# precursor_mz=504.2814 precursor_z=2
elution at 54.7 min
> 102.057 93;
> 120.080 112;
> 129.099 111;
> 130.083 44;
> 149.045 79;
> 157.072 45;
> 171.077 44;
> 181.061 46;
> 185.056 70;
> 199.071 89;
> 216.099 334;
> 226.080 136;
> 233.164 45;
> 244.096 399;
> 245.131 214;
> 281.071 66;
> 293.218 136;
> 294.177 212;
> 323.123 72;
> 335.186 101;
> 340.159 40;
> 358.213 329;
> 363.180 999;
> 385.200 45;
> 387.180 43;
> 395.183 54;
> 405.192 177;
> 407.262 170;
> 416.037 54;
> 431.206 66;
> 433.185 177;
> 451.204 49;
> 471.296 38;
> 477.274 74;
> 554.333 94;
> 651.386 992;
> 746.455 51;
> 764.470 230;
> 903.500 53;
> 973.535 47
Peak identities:
120.08	imm(F)
216.10	a2+
226.08	b2-H2O+
244.10	b2+
294.18	y2+
358.21	internal-LPF
407.26	y3+
471.30	internal-LPFL
554.33	y4+
651.39	y5+
764.47	y6+
Potential peptides:
- NELPFLFK [firm, 99%]
Precursor error: -0.5 ppm | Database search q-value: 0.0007 | Residues whose order the peaks leave open: N1-E2, F7-K8

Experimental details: Enzyme used for proteolysis: trypsin.